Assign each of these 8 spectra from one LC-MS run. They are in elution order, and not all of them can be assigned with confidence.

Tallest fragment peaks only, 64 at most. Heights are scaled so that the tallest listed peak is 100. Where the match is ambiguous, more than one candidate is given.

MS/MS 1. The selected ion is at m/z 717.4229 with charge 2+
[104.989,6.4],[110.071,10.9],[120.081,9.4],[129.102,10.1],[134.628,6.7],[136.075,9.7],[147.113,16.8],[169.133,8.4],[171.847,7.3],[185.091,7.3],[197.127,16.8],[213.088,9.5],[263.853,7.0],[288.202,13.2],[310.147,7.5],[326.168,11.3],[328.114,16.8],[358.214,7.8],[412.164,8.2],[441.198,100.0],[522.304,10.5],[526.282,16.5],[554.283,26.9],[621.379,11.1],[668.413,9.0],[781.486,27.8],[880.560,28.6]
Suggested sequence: (+26)-LGEDIVITAHVLK
Estimated confidence: 90%
Runners-up: none found
Modified residues: an acetaldehyde adduct on the N-terminus; Calculated monoisotopic mass: 1432.8290 Da; Error: +1.6 ppm; Explained intensity: 67%; Bond coverage: 7 of 12; Stretches of unproven order: L1-G2, T8-L12
Fragment assignments:
[104.989,6.4] <unassigned>,[110.071,10.9] <Imm-H>,[120.081,9.4] <unassigned>,[129.102,10.1] <y1-H2O>,[134.628,6.7] <unassigned>,[136.075,9.7] <unassigned>,[147.113,16.8] <y1>,[169.133,8.4] <a2>,[171.847,7.3] <unassigned>,[185.091,7.3] <unassigned>,[197.127,16.8] <b2>,[213.088,9.5] <unassigned>,[263.853,7.0] <unassigned>,[288.202,13.2] <unassigned>,[310.147,7.5] <unassigned>,[326.168,11.3] <b3>,[328.114,16.8] <unassigned>,[358.214,7.8] <unassigned>,[412.164,8.2] <unassigned>,[441.198,100.0] <b4>,[522.304,10.5] <unassigned>,[526.282,16.5] <a5>,[554.283,26.9] <b5>,[621.379,11.1] <unassigned>,[668.413,9.0] <y6>,[781.486,27.8] <y7>,[880.560,28.6] <y8>

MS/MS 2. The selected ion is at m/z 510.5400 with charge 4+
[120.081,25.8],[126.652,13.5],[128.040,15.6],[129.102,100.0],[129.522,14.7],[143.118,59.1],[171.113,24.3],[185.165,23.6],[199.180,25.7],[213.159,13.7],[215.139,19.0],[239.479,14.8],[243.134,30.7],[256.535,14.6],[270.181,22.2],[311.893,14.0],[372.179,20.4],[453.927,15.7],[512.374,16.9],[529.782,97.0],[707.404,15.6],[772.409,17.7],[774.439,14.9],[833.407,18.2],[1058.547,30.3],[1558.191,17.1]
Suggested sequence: GIVLLEELLPKGSKEEQR selected as M+1
Estimated confidence: 60%
Runners-up: none of these (confidence 40%)
Fragment assignments:
[120.081,25.8] <unassigned>,[126.652,13.5] <unassigned>,[128.040,15.6] <unassigned>,[129.102,100.0] <unassigned>,[129.522,14.7] <unassigned>,[143.118,59.1] <a2>,[171.113,24.3] <b2>,[185.165,23.6] <unassigned>,[199.180,25.7] <unassigned>,[213.159,13.7] <unassigned>,[215.139,19.0] <unassigned>,[239.479,14.8] <unassigned>,[243.134,30.7] <unassigned>,[256.535,14.6] <unassigned>,[270.181,22.2] <b3>,[311.893,14.0] <unassigned>,[372.179,20.4] <unassigned>,[453.927,15.7] <unassigned>,[512.374,16.9] <unassigned>,[529.782,97.0] <y9^2>,[707.404,15.6] <unassigned>,[772.409,17.7] <unassigned>,[774.439,14.9] <unassigned>,[833.407,18.2] <y7>,[1058.547,30.3] <y9>,[1558.191,17.1] <unassigned>

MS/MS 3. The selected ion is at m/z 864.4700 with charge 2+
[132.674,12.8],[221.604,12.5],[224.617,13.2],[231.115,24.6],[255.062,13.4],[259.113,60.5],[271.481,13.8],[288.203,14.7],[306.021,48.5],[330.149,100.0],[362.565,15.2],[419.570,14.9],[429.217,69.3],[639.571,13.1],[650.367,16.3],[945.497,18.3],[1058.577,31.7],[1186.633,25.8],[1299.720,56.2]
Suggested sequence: (+26)-TMAVLQIEAEKAELR
Estimated confidence: 85%
Runners-up: none of these (confidence 15%)
Modified residues: an acetaldehyde adduct on the N-terminus; Calculated monoisotopic mass: 1726.9288 Da; Error: -1.9 ppm; Explained intensity: 73%; Bond coverage: 7 of 14; Stretches of unproven order: T1-M2, E8-E13, L14-R15
Fragment assignments:
[132.674,12.8] <unassigned>,[221.604,12.5] <unassigned>,[224.617,13.2] <unassigned>,[231.115,24.6] <a2>,[255.062,13.4] <unassigned>,[259.113,60.5] <b2>,[271.481,13.8] <unassigned>,[288.203,14.7] <y2>,[306.021,48.5] <unassigned>,[330.149,100.0] <b3>,[362.565,15.2] <unassigned>,[419.570,14.9] <unassigned>,[429.217,69.3] <b4>,[639.571,13.1] <unassigned>,[650.367,16.3] <y11^2>,[945.497,18.3] <y8>,[1058.577,31.7] <y9>,[1186.633,25.8] <y10>,[1299.720,56.2] <y11>

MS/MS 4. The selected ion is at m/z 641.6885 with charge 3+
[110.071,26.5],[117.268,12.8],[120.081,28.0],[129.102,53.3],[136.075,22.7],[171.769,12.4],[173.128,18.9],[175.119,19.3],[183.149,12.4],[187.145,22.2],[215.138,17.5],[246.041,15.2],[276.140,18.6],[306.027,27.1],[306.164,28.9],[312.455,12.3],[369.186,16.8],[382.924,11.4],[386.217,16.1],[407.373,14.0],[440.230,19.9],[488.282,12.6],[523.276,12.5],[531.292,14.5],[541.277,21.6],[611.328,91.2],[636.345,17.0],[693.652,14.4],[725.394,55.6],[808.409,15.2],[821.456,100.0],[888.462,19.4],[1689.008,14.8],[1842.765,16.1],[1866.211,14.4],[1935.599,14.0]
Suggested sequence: (+26)-IYHTIAYLTPLPQPNR
Estimated confidence: 90%
Runners-up: none found
Modified residues: an acetaldehyde adduct on the N-terminus; Calculated monoisotopic mass: 1922.0414 Da; Error: +1.2 ppm; Explained intensity: 59%; Bond coverage: 8 of 15; Stretches of unproven order: I1-H3, I5-A6, L8-T9, P10-L11, P12-Q13, P14-N15
Fragment assignments:
[110.071,26.5] <Imm-H>,[117.268,12.8] <unassigned>,[120.081,28.0] <unassigned>,[129.102,53.3] <unassigned>,[136.075,22.7] <Imm-Y>,[171.769,12.4] <unassigned>,[173.128,18.9] <unassigned>,[175.119,19.3] <y1>,[183.149,12.4] <unassigned>,[187.145,22.2] <internal-TI-CO>,[215.138,17.5] <internal-TI>,[246.041,15.2] <unassigned>,[276.140,18.6] <unassigned>,[306.027,27.1] <unassigned>,[306.164,28.9] <y5^2>,[312.455,12.3] <unassigned>,[369.186,16.8] <y3-NH3>,[382.924,11.4] <unassigned>,[386.217,16.1] <y3>,[407.373,14.0] <unassigned>,[440.230,19.9] <b3>,[488.282,12.6] <unassigned>,[523.276,12.5] <b4-H2O>,[531.292,14.5] <unassigned>,[541.277,21.6] <b4>,[611.328,91.2] <y5>,[636.345,17.0] <b5-H2O>,[693.652,14.4] <unassigned>,[725.394,55.6] <b6>,[808.409,15.2] <unassigned>,[821.456,100.0] <y7>,[888.462,19.4] <b7>,[1689.008,14.8] <unassigned>,[1842.765,16.1] <unassigned>,[1866.211,14.4] <unassigned>,[1935.599,14.0] <unassigned>

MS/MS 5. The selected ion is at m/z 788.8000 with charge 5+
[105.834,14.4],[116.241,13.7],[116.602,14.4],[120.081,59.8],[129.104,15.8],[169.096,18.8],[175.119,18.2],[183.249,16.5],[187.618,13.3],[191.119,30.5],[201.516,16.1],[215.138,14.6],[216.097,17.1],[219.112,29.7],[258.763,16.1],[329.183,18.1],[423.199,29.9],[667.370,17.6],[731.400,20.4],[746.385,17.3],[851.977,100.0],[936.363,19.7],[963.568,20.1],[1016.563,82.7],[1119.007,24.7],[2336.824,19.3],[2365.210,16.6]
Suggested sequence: GHVEPGEDDLETALRETQEEAGIEAGQLTIIEGFKR selected as M+2
Estimated confidence: 55%
Runners-up: none of these (confidence 45%)
Fragment assignments:
[105.834,14.4] <unassigned>,[116.241,13.7] <unassigned>,[116.602,14.4] <unassigned>,[120.081,59.8] <Imm-F>,[129.104,15.8] <unassigned>,[169.096,18.8] <unassigned>,[175.119,18.2] <y1>,[183.249,16.5] <unassigned>,[187.618,13.3] <unassigned>,[191.119,30.5] <unassigned>,[201.516,16.1] <unassigned>,[215.138,14.6] <unassigned>,[216.097,17.1] <unassigned>,[219.112,29.7] <unassigned>,[258.763,16.1] <unassigned>,[329.183,18.1] <unassigned>,[423.199,29.9] <b4>,[667.370,17.6] <unassigned>,[731.400,20.4] <y13^2>,[746.385,17.3] <unassigned>,[851.977,100.0] <y16^2>,[936.363,19.7] <b9>,[963.568,20.1] <y8>,[1016.563,82.7] <unassigned>,[1119.007,24.7] <unassigned>,[2336.824,19.3] <unassigned>,[2365.210,16.6] <unassigned>

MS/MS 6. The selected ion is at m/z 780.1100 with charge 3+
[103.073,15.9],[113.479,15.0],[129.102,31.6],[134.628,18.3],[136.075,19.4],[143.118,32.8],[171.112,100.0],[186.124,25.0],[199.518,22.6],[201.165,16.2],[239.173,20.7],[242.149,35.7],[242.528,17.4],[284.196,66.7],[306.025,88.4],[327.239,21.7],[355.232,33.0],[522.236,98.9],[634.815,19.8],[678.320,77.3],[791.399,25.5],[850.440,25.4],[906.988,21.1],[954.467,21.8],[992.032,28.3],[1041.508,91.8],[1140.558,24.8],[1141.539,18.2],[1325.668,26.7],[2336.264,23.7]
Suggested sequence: VALAGLLGFGLGKVSYIGVC(cam)QSK selected as M+1
Estimated confidence: 99%
Runners-up: none found
Modified residues: carbamidomethylation on C20; Calculated monoisotopic mass: 2336.2926 Da; Explained intensity: 75%; Bond coverage: 12 of 22; Stretches of unproven order: V1-A2, G5-L6, G8-L11, G12-K13, G18-V19, C20-K23
Fragment assignments:
[103.073,15.9] <unassigned>,[113.479,15.0] <unassigned>,[129.102,31.6] <y1-H2O>,[134.628,18.3] <unassigned>,[136.075,19.4] <Imm-Y>,[143.118,32.8] <a2>,[171.112,100.0] <b2>,[186.124,25.0] <internal-GK>,[199.518,22.6] <unassigned>,[201.165,16.2] <unassigned>,[239.173,20.7] <unassigned>,[242.149,35.7] <internal-LAG>,[242.528,17.4] <unassigned>,[284.196,66.7] <b3>,[306.025,88.4] <unassigned>,[327.239,21.7] <a4>,[355.232,33.0] <b4>,[522.236,98.9] <y4>,[634.815,19.8] <unassigned>,[678.320,77.3] <y6>,[791.399,25.5] <y7>,[850.440,25.4] <y16^2>,[906.988,21.1] <y17^2>,[954.467,21.8] <y8>,[992.032,28.3] <y19^2>,[1041.508,91.8] <y9>,[1140.558,24.8] <y10>,[1141.539,18.2] <unassigned>,[1325.668,26.7] <y12>,[2336.264,23.7] <unassigned>

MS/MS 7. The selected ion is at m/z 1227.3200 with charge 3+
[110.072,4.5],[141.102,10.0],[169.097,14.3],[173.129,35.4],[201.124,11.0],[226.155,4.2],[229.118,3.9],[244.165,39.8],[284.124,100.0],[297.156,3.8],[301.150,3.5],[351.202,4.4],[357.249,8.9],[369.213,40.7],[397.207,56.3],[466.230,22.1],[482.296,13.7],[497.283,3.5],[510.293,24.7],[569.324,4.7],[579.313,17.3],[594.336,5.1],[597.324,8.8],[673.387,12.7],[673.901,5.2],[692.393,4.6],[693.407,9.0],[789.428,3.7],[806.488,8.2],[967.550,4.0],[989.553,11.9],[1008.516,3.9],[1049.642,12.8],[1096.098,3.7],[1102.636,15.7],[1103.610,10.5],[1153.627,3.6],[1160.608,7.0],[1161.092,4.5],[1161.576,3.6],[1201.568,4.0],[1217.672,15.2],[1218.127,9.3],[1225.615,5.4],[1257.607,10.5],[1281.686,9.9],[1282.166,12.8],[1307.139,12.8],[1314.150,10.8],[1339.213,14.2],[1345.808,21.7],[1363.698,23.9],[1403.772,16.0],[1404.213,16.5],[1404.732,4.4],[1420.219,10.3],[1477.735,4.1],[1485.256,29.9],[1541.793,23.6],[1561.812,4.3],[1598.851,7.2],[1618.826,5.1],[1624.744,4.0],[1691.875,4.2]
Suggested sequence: SLPADILYEDQQC(cam)LVFRDVAPQAPVHFLVIPK selected as M+1
Estimated confidence: 90%
Runners-up: none found
Modified residues: carbamidomethylation on C13; Calculated monoisotopic mass: 3677.9280 Da; Explained intensity: 70%; Bond coverage: 13 of 31; Stretches of unproven order: S1-L2, P3-A4, D5-I6, Y8-E9, C13-V15, F16-A20, P21-A23, P24-V29, P31-K32
Fragment assignments:
[110.072,4.5] <Imm-H>,[141.102,10.0] <internal-PA-CO>,[169.097,14.3] <internal-PA>,[173.129,35.4] <a2>,[201.124,11.0] <b2>,[226.155,4.2] <y2-H2O>,[229.118,3.9] <internal-DI>,[244.165,39.8] <y2>,[284.124,100.0] <internal-PAD>,[297.156,3.8] <internal-APQ>,[301.150,3.5] <unassigned>,[351.202,4.4] <b4-H2O>,[357.249,8.9] <y3>,[369.213,40.7] <b4>,[397.207,56.3] <internal-LPAD>,[466.230,22.1] <b5-H2O>,[482.296,13.7] <unassigned>,[497.283,3.5] <internal-VHFL>,[510.293,24.7] <internal-PADIL>,[569.324,4.7] <a6>,[579.313,17.3] <b6-H2O>,[594.336,5.1] <internal-PVHFL>,[597.324,8.8] <b6>,[673.387,12.7] <unassigned>,[673.901,5.2] <unassigned>,[692.393,4.6] <b7-H2O>,[693.407,9.0] <internal-PVHFLV>,[789.428,3.7] <unassigned>,[806.488,8.2] <unassigned>,[967.550,4.0] <y17^2>,[989.553,11.9] <unassigned>,[1008.516,3.9] <unassigned>,[1049.642,12.8] <y9>,[1096.098,3.7] <unassigned>,[1102.636,15.7] <unassigned>,[1103.610,10.5] <unassigned>,[1153.627,3.6] <y20^2>,[1160.608,7.0] <unassigned>,[1161.092,4.5] <unassigned>,[1161.576,3.6] <unassigned>,[1201.568,4.0] <unassigned>,[1217.672,15.2] <y21^2>,[1218.127,9.3] <unassigned>,[1225.615,5.4] <unassigned>,[1257.607,10.5] <unassigned>,[1281.686,9.9] <y22^2>,[1282.166,12.8] <unassigned>,[1307.139,12.8] <b23-NH3^2>,[1314.150,10.8] <unassigned>,[1339.213,14.2] <y23^2>,[1345.808,21.7] <y12>,[1363.698,23.9] <unassigned>,[1403.772,16.0] <unassigned>,[1404.213,16.5] <unassigned>,[1404.732,4.4] <b25-H2O^2>,[1420.219,10.3] <unassigned>,[1477.735,4.1] <unassigned>,[1485.256,29.9] <y25^2>,[1541.793,23.6] <y26^2>,[1561.812,4.3] <unassigned>,[1598.851,7.2] <unassigned>,[1618.826,5.1] <unassigned>,[1624.744,4.0] <unassigned>,[1691.875,4.2] <unassigned>

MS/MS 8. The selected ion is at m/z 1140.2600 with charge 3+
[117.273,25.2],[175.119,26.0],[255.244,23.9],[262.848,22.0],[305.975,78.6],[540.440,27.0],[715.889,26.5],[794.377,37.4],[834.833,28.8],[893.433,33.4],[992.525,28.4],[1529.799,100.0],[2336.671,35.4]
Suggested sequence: KLVYPPGFM(ox)GLAASLYYPQQAIVFAQVSGER selected as M+2
Estimated confidence: 35%
Runners-up: KLVYPP(ox)GFMGLAASLYYPQQAIVFAQVSGER selected as M+2 (confidence 20%); none of these (confidence 45%)
The fragments leave the site open.
Fragment assignments, taking the likeliest candidate:
[117.273,25.2] <unassigned>,[175.119,26.0] <y1>,[255.244,23.9] <unassigned>,[262.848,22.0] <unassigned>,[305.975,78.6] <unassigned>,[540.440,27.0] <unassigned>,[715.889,26.5] <b14-H2O^2>,[794.377,37.4] <unassigned>,[834.833,28.8] <unassigned>,[893.433,33.4] <y8>,[992.525,28.4] <y9>,[1529.799,100.0] <y14>,[2336.671,35.4] <unassigned>

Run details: The biological source of the sample is Homo sapiens. Sample details: run type: fraction series; material: kidney cortex biopsy, pooled; fraction: gel slice 22. The enzyme used for digestion was trypsin. What were the spectra measured on? Q Exactive HF.